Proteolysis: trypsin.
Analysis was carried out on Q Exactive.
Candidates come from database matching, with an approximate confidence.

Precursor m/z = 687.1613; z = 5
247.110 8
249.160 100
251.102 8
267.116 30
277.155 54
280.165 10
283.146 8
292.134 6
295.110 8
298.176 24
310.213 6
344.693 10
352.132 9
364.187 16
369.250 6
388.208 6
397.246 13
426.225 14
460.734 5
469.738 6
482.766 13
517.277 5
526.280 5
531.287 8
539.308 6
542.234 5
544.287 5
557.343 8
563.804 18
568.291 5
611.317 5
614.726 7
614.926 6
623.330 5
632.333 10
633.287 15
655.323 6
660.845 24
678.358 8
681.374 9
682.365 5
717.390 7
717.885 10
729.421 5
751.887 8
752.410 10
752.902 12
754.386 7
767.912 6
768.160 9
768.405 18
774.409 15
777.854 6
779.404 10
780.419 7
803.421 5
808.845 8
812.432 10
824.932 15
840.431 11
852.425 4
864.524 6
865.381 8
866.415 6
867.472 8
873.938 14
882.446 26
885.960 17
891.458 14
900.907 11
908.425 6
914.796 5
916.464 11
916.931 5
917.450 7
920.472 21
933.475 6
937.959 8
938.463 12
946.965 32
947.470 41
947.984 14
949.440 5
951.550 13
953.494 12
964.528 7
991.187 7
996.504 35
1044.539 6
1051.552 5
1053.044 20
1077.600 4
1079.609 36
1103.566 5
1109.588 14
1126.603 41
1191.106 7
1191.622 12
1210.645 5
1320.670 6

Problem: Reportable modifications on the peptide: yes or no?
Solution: No, none to report.

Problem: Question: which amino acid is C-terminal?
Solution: Arginine, symbol R.

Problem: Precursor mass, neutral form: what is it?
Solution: Computed: 3430.770 Da. Method: (m/z − 1.00728) × 5.

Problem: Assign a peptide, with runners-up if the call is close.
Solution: {"LYSPLVSPGHYLIVEDTNIGHPLHTFQVER": "very strong, 99%"}

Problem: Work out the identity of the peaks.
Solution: y4 531.287, y5 678.358, y6 779.404, y7 916.464, y9 1126.603, y9++ 563.804, y10++ 632.333, y11 1320.670, y11++ 660.845, y12++ 717.390, y13++ 774.409, y14++ 824.932, y15++ 882.446, y16++ 946.965, y17++ 996.504, y18++ 1053.044, y19++ 1109.588, y20++ 1191.106, y23+++ 891.458, y24+++ 920.472, y25+++ 953.494, y26+++ 991.187, b2 277.155, b3 364.187, b10 1051.552, b10++ 526.280, y10-H2O++ 623.330, y15-NH3++ 873.938, y16-H2O++ 937.959, y18-NH3++ 1044.539, b10-H2O++ 517.277, a2 249.160, internal-YS 251.102, internal-SPL-H2O 280.165, internal-SPL 298.176, internal-PLV 310.213, internal-SPLV 397.246, internal-PGHYL 568.291, internal-PGHYLI 681.374, y16-H2O++ isotope 938.463, y16++ isotope 947.470

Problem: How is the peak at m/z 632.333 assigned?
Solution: At m/z 632.333: y10++, corresponding to the last 10 residues (HPLHTFQVER), charge 2+.

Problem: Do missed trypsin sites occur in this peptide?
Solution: It has none.

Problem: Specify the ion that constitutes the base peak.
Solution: You are looking at a2 at m/z 249.160, which corresponds to the first 2 residues (LY), charge 1+, minus CO.

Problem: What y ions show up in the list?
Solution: y4, y5, y6, y7, y9, y10, y11, y12, y13, y14, y15, y16, y17, y18, y19, y20, y23, y24, y25 and y26.